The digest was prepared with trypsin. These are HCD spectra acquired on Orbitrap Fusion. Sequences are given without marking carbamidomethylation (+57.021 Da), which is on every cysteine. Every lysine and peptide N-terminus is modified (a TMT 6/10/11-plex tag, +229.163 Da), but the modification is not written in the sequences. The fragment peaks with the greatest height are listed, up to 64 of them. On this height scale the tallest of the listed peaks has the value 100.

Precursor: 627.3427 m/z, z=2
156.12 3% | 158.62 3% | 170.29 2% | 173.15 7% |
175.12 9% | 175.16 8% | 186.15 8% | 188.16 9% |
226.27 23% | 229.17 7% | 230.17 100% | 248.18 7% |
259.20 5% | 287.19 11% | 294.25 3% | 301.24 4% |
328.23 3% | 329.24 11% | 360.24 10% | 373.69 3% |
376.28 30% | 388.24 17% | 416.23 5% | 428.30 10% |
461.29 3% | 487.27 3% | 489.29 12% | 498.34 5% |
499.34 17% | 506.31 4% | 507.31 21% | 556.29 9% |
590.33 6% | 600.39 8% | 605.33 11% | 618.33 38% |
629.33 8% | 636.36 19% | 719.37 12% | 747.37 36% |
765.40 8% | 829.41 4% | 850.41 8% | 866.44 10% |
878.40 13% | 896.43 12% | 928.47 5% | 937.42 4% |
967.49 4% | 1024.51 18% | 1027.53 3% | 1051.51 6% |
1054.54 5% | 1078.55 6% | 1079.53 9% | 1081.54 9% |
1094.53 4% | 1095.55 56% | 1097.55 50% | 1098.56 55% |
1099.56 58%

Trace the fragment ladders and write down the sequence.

The neutral mass is 1252.671 Da for the 2+ precursor at m/z 627.3427.

Starting from water plus a proton (19.018), the y series reads from the C-terminus:
y1 376.28: +357.26 = K(+229.16)
y2 507.31: +131.03 = M
y3 636.36: +129.05 = E
y4 765.40: +129.04 = E
y5 866.44: +101.04 = T
y6 967.49: +101.05 = T
Remainder from the last y ion to MH+: 286.19 = G with the terminal +229.16

Starting from a proton (1.007), the b series reads from the N-terminus:
b1 287.19: +286.18 = G with the terminal +229.16
b2 388.24: +101.05 = T
b3 489.29: +101.05 = T
b4 618.33: +129.04 = E
b5 747.37: +129.04 = E
b6 878.40: +131.03 = M
From the last b ion to the whole peptide (MH+, less water): 357.27 = K(+229.16)

GTTEEMK is the matched peptide, and its calculated mass is 1252.674 Da.

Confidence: confident
Fragment matches:
230.17 intact tag
259.20 a1
287.19 b1
360.24 a2
376.28 y1
388.24 b2
461.29 a3
489.29 b3
507.31 y2
590.33 a4
618.33 b4
636.36 y3
719.37 a5
747.37 b5
765.40 y4
866.44 y5
878.40 b6
967.49 y6